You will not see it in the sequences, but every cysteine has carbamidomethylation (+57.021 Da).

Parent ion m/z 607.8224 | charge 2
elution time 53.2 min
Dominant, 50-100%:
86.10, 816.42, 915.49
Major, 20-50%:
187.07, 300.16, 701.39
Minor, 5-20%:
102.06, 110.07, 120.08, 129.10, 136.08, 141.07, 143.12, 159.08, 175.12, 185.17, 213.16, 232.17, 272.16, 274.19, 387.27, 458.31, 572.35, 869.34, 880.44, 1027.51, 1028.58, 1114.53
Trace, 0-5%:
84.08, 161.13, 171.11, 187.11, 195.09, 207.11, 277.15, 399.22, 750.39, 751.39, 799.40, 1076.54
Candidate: GEIVDENALVR (0.99)
Mods: none | Formula: C51H87N15O19 | Calculated mass: 1213.6303 Da | Intensity explained: 79% | Backbone bonds with an ion: 9 of 10 | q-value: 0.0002 | Residues the ladder does not order: G1-E2
Assigned peaks: 175.12 (y1), 274.19 (y2), 387.27 (y3), 458.31 (y4), 572.35 (y5), 701.39 (y6), 816.42 (y7), 915.49 (y8), 1028.58 (y9), 187.07 (b2), 300.16 (b3), 399.22 (b4), 799.40 (y7-NH3), 159.08 (a2), 272.16 (a3), 185.17 (int. IV-CO), 213.16 (int. IV), 86.10 (L/I immonium), 102.06 (E immonium)

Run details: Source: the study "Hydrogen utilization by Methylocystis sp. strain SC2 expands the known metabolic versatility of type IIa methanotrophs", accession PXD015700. The sample was prepared from Methylocystis hydrogenophila. Experimental condition: strain: SC2; material: cells. The peptides result from digestion with trypsin. For these measurements the instrument was Q Exactive.